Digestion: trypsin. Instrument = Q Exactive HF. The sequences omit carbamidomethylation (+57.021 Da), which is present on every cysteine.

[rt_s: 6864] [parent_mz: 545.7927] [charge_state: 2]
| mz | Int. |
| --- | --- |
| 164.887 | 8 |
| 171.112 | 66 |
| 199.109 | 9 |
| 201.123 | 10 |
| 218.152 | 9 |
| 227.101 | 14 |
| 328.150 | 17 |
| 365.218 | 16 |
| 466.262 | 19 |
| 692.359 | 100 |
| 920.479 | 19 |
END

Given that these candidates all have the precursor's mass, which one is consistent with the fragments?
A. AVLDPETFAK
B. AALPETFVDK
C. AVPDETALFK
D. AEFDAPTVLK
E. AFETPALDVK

Chosen: A (AVLDPETFAK).

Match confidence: near certain
What each peak is: 218.152 y2, 365.218 y3, 466.262 y4, 692.359 y6, 920.479 y8, 171.112 b2, 201.123 y2-NH3, 199.109 int PE-CO, 227.101 int PE, 328.150 int PET